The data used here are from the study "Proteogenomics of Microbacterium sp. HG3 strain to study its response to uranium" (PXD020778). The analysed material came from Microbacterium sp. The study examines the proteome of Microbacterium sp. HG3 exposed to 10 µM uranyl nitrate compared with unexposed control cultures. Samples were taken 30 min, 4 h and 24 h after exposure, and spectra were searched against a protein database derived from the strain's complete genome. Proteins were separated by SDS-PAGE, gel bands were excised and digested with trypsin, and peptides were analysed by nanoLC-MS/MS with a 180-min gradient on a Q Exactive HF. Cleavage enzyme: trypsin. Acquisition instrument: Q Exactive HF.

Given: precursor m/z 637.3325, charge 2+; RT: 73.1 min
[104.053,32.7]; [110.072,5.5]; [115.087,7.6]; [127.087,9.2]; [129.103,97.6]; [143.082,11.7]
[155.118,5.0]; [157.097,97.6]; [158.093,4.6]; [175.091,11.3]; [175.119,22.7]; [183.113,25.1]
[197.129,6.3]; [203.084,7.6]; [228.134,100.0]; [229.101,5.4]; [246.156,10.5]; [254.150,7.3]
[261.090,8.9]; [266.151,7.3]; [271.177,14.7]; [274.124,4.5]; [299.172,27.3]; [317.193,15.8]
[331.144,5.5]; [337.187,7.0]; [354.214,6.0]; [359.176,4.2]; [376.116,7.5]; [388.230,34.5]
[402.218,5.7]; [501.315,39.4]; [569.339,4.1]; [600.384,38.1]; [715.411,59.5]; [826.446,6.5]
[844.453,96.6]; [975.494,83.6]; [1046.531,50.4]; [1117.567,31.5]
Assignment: GVAAMEDVLAAAR
Estimated probability: 99%
Modified residues: none | Error: +0.6 ppm | Bond coverage: 11 of 12 | Precursor neutral mass: 1272.650 Da
Marked peaks:
y1	175.119
y2	246.156
y3	317.193
y4	388.230
y5	501.315
y6	600.384
y7	715.411
y8	844.453
y9	975.494
y10	1046.531
y11	1117.567
b2	157.097
b3	228.134
b4	299.172
y1-NH3	158.093
y8-H2O	826.446
a2	129.103
a4	271.177
AA-CO internal	115.087
AA internal	143.082
AM-CO internal	175.091
AM internal	203.084
ME internal	261.090
AAM internal	274.124
MED internal	376.116
immonium M	104.053